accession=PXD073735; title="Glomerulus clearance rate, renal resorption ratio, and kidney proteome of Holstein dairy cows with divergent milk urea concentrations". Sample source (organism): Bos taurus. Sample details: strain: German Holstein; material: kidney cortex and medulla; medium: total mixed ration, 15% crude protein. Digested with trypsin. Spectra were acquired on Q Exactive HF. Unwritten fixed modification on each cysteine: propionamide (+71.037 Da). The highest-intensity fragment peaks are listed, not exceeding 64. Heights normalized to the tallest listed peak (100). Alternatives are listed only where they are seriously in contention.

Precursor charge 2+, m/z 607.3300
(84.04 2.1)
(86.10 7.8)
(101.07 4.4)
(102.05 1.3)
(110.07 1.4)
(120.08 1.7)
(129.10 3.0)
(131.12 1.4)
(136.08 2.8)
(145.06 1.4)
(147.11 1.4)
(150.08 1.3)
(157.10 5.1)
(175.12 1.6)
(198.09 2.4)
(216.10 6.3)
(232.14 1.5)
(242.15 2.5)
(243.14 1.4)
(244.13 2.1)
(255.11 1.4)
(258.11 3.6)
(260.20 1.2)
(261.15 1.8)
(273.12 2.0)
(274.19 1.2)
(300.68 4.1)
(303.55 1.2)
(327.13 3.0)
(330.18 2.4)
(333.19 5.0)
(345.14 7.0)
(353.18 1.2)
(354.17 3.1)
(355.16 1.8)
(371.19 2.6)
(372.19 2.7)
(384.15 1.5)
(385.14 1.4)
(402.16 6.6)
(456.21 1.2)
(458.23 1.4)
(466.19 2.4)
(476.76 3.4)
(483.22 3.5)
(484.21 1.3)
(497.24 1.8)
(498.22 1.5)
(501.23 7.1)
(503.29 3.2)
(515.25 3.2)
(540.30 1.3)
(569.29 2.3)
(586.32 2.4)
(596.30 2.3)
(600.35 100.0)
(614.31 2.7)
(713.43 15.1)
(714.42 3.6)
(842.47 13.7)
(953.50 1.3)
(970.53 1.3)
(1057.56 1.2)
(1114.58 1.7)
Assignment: VGSQEIPGITGR
How sure: 99%
Modified residues: none
Molecular formula: C51H88N16O18
Matched intensity: 85%
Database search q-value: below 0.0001
Precursor neutral mass: 1212.645 Da
Order taken from the database: G8-I9
Peak identities: 600.35 [y6], 713.43 [y7], 842.47 [y8], 86.10 [L/I immonium], 501.23 [b5], 345.14 [int(SQE)], 402.16 [int(GSQE)], 216.10 [int(SQ)], 157.10 [b2], 333.19 [y3], 101.07 [Q immonium], 300.68 [y6^2], 258.11 [int(QE)], 483.22 [b5-18], 476.76 [y9-18^2], 503.29 [y5], 354.17 [b4-18], 129.10 [a2], 327.13 [int(SQE-18)], 614.31 [b6], 372.19 [b4], 371.19 [int(QEI)], 198.09 [int(SQ-18)], 586.32 [a6], 596.30 [b6-18], 244.13 [b3], 84.04 [E-18 immonium], 273.12 [int(GSQ)], 355.16 [b4-17], 1114.58 [y11], 175.12 [y1], 232.14 [y2], 145.06 [int(GS)], 255.11 [int(GSQ-18)], 458.23 [int(SQEI)], 102.05 [E immonium], 484.21 [b5-17], 970.53 [y9], 953.50 [y9-17], 1057.56 [y10]